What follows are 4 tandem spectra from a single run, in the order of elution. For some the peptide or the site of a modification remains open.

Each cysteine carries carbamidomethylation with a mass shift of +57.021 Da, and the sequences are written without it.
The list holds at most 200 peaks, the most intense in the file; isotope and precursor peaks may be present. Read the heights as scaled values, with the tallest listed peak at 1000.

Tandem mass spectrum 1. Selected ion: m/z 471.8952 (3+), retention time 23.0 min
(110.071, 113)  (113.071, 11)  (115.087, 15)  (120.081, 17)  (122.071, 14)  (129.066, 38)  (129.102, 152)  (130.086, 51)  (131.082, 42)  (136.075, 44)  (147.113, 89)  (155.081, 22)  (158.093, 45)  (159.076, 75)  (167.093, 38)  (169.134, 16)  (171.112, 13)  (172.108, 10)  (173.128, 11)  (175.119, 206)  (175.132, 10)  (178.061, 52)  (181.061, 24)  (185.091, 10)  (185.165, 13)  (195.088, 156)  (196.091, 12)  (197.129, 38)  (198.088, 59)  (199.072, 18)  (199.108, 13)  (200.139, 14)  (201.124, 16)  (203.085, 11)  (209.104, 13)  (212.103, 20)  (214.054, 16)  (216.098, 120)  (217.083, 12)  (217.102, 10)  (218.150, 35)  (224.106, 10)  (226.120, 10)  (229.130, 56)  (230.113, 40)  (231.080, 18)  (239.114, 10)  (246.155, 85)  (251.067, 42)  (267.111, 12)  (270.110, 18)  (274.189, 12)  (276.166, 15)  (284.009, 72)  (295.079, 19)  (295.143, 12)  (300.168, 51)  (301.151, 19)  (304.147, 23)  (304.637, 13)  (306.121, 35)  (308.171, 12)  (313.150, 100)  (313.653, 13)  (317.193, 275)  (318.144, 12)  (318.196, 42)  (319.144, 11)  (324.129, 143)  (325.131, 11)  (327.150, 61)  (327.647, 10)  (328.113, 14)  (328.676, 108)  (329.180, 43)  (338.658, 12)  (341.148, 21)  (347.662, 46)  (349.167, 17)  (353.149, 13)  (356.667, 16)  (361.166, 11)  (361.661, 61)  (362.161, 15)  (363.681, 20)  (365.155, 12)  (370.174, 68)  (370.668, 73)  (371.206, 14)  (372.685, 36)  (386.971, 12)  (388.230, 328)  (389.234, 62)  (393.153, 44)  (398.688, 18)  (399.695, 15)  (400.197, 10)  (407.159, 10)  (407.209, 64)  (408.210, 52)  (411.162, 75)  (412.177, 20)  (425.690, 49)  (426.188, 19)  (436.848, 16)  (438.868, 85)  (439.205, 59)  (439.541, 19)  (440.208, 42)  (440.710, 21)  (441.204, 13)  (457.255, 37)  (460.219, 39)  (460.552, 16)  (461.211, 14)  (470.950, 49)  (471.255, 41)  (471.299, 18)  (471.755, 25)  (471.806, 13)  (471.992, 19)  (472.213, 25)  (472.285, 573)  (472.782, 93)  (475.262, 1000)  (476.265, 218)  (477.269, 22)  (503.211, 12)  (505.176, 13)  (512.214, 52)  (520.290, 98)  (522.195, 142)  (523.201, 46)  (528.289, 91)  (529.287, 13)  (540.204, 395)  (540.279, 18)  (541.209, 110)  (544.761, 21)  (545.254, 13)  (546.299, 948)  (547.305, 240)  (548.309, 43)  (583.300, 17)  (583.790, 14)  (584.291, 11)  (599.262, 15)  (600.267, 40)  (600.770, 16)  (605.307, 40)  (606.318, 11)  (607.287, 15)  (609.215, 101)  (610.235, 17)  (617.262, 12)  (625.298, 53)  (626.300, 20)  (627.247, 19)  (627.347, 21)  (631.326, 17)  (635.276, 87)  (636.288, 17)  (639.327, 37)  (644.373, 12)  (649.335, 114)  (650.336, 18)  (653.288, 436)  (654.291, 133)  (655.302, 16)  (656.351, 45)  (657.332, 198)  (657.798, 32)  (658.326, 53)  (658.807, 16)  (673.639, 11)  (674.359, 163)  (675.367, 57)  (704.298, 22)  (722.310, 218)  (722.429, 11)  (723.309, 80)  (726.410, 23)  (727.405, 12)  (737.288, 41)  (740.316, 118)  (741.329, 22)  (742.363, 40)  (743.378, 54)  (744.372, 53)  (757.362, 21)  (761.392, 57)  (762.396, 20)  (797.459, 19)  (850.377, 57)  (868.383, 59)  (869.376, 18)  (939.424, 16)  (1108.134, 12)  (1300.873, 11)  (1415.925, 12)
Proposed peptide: GHESELSQASAAAR
Match probability: 0.99
Other contenders: none
Ion assignments: 110.071 (immonium H); 131.082 (int. AS-28); 158.093 (y1-17); 159.076 (int. AS); 167.093 (a2); 173.128 (int. LS-28); 175.119 (y1); 195.088 (b2); 196.091 (b2+i); 198.088 (int. SQ-18); 199.072 (int. ES-18); 201.124 (int. LS); 212.103 (int. ASA-18); 216.098 (int. SQ); 217.083 (int. ES); 217.102 (int. SQ+i); 229.130 (y2-17); 230.113 (int. ASA); 239.114 (int. HE-28); 246.155 (y2); 267.111 (int. HE); 300.168 (y3-17); 301.151 (int. ASAA); 306.121 (b3-18); 317.193 (y3); 318.144 (b6-18^2); 318.196 (y3+i); 324.129 (b3); 325.131 (b3+i); 327.150 (b6^2); 328.676 (y7-18^2); 329.180 (int. LSQ); 361.661 (b7-18^2); 362.161 (b7-18^2+i); 370.668 (b7^2); 371.206 (y4-17); 372.685 (y8-17^2); 388.230 (y4); 389.234 (y4+i); 393.153 (b4-18); 411.162 (b4); 425.690 (b8-18^2); 426.188 (b8-18^2+i); 457.255 (y5-18); 461.211 (b9-18^2); 475.262 (y5); 476.265 (y5+i); 477.269 (y5+2i); 522.195 (b5-18); 523.201 (b5-18+i); 528.289 (y6-18); 529.287 (y6-18+i); 540.204 (b5); 541.209 (b5+i); 546.299 (y6); 547.305 (y6+i); 548.309 (y6+2i); 625.298 (a6); 626.300 (a6+i); 635.276 (b6-18); 653.288 (b6); 654.291 (b6+i); 656.351 (y7-18); 657.332 (y7-17); 674.359 (y7); 675.367 (y7+i); 722.310 (b7-18); 723.309 (b7-18+i); 740.316 (b7); 743.378 (y8-18); 744.372 (y8-17); 761.392 (y8); 762.396 (y8+i); 850.377 (b8-18); 868.383 (b8); 939.424 (b9)

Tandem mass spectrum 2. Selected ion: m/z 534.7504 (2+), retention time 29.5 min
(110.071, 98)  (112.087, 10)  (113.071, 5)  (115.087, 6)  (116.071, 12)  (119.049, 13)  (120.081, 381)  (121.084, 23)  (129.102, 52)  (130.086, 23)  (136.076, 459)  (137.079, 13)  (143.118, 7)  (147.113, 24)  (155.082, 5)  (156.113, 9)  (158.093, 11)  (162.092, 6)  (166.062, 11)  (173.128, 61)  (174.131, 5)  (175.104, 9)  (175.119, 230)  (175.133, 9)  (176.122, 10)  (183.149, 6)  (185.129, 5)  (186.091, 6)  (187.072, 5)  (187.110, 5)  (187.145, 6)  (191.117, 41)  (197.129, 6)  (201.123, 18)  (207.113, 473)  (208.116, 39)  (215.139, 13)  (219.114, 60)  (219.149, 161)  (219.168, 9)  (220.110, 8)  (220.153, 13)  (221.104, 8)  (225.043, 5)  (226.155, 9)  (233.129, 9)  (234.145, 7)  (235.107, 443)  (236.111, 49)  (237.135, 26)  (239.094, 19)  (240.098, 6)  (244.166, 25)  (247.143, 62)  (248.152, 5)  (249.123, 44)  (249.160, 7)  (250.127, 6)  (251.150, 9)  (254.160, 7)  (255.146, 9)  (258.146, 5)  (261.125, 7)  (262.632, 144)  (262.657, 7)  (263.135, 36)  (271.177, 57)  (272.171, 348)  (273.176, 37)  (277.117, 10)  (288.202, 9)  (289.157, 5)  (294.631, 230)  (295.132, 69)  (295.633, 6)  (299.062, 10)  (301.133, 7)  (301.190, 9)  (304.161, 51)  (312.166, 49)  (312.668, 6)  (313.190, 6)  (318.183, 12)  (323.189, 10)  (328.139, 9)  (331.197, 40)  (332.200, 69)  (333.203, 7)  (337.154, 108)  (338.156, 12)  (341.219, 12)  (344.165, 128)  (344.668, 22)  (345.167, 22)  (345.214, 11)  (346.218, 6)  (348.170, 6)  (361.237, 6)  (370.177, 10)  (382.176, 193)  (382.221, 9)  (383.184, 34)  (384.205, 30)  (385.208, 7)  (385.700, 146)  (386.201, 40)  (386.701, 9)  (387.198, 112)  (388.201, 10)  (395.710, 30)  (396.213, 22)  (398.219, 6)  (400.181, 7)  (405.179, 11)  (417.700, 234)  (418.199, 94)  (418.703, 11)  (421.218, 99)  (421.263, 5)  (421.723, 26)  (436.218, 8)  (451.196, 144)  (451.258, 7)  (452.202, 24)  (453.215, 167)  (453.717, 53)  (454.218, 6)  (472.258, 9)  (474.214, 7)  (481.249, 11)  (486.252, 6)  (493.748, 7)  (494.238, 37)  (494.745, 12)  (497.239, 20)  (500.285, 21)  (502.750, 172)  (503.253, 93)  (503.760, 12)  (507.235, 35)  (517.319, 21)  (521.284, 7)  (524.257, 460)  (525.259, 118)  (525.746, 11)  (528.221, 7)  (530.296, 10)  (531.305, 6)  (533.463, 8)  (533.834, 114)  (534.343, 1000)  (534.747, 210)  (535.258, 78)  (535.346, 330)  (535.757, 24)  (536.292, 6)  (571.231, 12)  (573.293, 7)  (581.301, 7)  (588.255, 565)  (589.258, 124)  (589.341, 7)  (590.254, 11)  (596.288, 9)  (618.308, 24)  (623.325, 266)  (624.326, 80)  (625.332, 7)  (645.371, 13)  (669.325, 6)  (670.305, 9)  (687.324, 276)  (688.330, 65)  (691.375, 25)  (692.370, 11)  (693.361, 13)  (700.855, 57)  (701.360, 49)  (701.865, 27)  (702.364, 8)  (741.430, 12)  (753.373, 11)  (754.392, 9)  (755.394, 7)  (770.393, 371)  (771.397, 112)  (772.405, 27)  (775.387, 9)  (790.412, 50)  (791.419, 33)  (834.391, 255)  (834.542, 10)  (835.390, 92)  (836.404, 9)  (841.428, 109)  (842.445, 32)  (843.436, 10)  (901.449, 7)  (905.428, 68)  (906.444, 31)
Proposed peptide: YAFVHM(+15.99)ER
Match probability: 0.99
Other contenders: none
Ion assignments: 110.071 (immonium H); 112.087 (immonium R-17); 120.081 (immonium F); 121.084 (immonium F+i); 136.076 (immonium Y); 137.079 (immonium Y+i); 158.093 (y1-17); 175.119 (y1); 176.122 (y1+i); 191.117 (int. AF-28); 207.113 (a2); 208.116 (a2+i); 219.114 (int. AF); 219.149 (int. FV-28); 220.153 (int. FV-28+i); 235.107 (b2); 236.111 (b2+i); 237.135 (int. VH); 247.143 (int. FV); 262.632 (y4-64^2); 263.135 (y4-64^2+i); 294.631 (y4^2); 295.132 (y4^2+i); 295.633 (y4^2+2i); 304.161 (y2); 312.166 (y5-64^2); 312.668 (y5-64^2+i); 318.183 (int. AFV); 344.165 (y5^2); 344.668 (y5^2+i); 382.176 (b3); 384.205 (int. FVH); 385.208 (int. FVH+i); 385.700 (y6-64^2); 386.201 (y6-64^2+i); 386.701 (y6-64^2+2i); 387.198 (y3-64); 388.201 (y3-64+i); 417.700 (y6^2); 418.199 (y6^2+i); 418.703 (y6^2+2i); 421.218 (y7-64^2); 421.723 (y7-64^2+i); 451.196 (y3); 452.202 (y3+i); 453.215 (y7^2); 453.717 (y7^2+i); 454.218 (y7^2+2i); 481.249 (b4); 502.750 (parent-64^2); 503.253 (parent-64^2+i); 524.257 (y4-64); 525.259 (y4-64+i); 525.746 (parent-18^2); 534.747 (parent^2); 571.231 (y4-17); 588.255 (y4); 589.258 (y4+i); 618.308 (b5); 623.325 (y5-64); 624.326 (y5-64+i); 625.332 (y5-64+2i); 687.324 (y5); 688.330 (y5+i); 770.393 (y6-64); 771.397 (y6-64+i); 772.405 (y6-64+2i); 834.391 (y6); 835.390 (y6+i); 841.428 (y7-64); 905.428 (y7)

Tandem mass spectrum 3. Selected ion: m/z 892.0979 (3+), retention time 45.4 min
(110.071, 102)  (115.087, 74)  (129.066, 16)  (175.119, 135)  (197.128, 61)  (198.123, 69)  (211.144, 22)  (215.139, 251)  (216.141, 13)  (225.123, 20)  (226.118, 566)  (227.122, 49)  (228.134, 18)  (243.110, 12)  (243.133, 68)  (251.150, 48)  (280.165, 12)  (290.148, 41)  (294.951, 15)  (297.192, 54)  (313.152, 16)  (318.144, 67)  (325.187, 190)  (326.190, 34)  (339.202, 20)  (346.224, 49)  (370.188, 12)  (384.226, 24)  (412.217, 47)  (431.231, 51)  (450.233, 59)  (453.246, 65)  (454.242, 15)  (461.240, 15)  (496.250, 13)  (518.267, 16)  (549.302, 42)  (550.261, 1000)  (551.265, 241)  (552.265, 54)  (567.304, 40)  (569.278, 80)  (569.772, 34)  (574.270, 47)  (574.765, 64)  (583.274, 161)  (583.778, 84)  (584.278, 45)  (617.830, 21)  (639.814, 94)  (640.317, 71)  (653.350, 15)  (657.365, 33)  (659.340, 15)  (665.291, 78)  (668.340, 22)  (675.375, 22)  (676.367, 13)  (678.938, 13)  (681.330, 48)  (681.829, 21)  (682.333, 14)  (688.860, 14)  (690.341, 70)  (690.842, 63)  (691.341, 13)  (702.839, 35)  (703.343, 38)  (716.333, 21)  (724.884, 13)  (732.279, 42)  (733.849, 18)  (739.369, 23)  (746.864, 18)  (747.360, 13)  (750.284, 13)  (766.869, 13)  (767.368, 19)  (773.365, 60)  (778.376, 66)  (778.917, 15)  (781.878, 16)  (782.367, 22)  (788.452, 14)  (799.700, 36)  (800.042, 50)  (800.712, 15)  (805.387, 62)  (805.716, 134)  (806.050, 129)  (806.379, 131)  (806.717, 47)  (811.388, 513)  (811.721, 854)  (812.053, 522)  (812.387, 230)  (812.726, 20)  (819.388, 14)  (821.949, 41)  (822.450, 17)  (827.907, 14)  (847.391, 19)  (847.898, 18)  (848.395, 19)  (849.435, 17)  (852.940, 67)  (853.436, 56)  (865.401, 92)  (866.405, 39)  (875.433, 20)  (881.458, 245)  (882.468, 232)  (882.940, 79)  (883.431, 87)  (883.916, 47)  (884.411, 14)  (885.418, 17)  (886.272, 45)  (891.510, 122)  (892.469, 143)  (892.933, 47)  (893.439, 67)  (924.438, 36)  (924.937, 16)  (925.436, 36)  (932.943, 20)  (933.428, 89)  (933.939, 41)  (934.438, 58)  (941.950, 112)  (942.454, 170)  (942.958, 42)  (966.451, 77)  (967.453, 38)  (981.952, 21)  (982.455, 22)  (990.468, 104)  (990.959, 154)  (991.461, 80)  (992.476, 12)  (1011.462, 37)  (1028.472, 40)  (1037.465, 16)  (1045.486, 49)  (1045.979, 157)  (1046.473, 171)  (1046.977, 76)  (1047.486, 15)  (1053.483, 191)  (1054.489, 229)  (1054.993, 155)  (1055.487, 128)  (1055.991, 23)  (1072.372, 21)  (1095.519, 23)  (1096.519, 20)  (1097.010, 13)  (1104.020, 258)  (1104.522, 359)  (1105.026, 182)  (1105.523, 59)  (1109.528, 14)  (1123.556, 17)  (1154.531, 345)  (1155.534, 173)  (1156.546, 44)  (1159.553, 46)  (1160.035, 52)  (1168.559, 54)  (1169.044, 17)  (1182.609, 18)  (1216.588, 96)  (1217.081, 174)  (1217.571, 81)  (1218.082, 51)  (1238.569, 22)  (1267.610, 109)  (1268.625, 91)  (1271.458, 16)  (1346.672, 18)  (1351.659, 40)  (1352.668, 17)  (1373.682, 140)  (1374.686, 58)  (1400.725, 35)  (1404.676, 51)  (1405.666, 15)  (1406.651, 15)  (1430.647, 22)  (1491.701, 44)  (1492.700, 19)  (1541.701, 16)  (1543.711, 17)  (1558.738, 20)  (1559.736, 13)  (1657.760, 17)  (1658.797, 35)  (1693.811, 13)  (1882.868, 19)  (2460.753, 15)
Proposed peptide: Q(+0.98)LPQVQNTAMASHLTSTSLDPYDR
Match probability: 0.50
Other contenders: QLPQ(+0.98)VQNTAMASHLTSTSLDPYDR (confidence 0.50)
The fragments leave the site open.
Ion assignments (first sequence): 110.071 (immonium H); 175.119 (y1); 198.123 (int. PQ-28); 211.144 (int. LP); 215.139 (a2); 216.141 (a2+i); 225.123 (b2-18); 226.118 (int. PQ); 227.122 (int. PQ+i); 228.134 (int. QV); 243.110 (int. QN); 243.133 (b2); 251.150 (int. HL); 290.148 (y2); 325.187 (int. PQV); 326.190 (int. PQV+i); 339.202 (int. LPQ); 450.233 (b4-18); 453.246 (int. PQVQ); 549.302 (b5-18); 550.261 (y4); 551.265 (y4+i); 552.265 (y4+2i); 567.304 (b5); 665.291 (y5); 702.839 (y12^2); 703.343 (y12^2+i); 773.365 (y14-17^2); 778.376 (y6); 781.878 (y14^2); 811.388 (b15^2); 847.391 (y15^2); 847.898 (y15^2+i); 848.395 (y15^2+2i); 865.401 (y7); 866.405 (y7+i); 924.438 (y17-18^2); 924.937 (y17-18^2+i); 925.436 (y17-18^2+2i); 933.428 (y17^2); 966.451 (y8); 967.453 (y8+i); 981.952 (y18-17^2); 982.455 (y18-17^2+i); 990.468 (y18^2); 1045.486 (y19-18^2); 1045.979 (y19-17^2); 1046.473 (y19-17^2+i); 1046.977 (y19-17^2+2i); 1047.486 (y19-17^2+3i); 1053.483 (y9); 1054.489 (y19^2); 1054.993 (y19^2+i); 1055.487 (y19^2+2i); 1055.991 (y19^2+3i); 1095.519 (b10-17); 1096.519 (b10-17+i); 1104.020 (y20^2); 1104.522 (y20^2+i); 1105.026 (y20^2+2i); 1105.523 (y20^2+3i); 1154.531 (y10); 1155.534 (y10+i); 1156.546 (y10+2i); 1159.553 (y21-17^2); 1216.588 (y22^2); 1217.081 (y22^2+i); 1267.610 (y11); 1404.676 (y12); 1491.701 (y13); 1492.700 (y13+i); 1693.811 (y15)

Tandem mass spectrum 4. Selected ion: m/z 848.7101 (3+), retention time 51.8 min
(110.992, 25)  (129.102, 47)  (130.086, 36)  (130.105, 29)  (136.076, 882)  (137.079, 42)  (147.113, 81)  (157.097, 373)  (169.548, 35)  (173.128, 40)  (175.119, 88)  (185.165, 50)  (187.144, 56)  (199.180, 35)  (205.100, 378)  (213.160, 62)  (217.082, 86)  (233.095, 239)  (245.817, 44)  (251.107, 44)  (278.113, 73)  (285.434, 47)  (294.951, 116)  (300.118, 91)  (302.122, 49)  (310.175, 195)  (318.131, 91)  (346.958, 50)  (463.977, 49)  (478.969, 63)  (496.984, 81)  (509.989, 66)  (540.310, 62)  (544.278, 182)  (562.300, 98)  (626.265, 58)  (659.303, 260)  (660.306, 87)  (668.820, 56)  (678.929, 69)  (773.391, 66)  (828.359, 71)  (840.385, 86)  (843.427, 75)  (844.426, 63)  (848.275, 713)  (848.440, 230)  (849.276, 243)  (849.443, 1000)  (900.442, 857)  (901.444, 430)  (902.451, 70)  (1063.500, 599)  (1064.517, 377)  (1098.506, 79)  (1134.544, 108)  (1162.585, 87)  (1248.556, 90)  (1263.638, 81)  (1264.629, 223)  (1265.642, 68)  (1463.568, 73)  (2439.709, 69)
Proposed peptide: TMSYGDSLYYNNAYGALDAYYK via the M+1 peak
Match probability: 0.90
Other contenders: none
Ion assignments: 129.102 (y1-18); 130.086 (y1-17); 136.076 (immonium Y); 137.079 (immonium Y+i); 147.113 (y1); 205.100 (a2); 233.095 (b2); 278.113 (int. YN); 310.175 (y2); 544.278 (y4); 659.303 (y5); 660.306 (y5+i); 843.427 (y7); 844.426 (y7+i); 900.442 (y8); 901.444 (y8+i); 902.451 (y8+2i); 1063.500 (y9); 1134.544 (y10); 1463.568 (b13-17)

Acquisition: This one is from Homo sapiens. Fragmentation = HCD.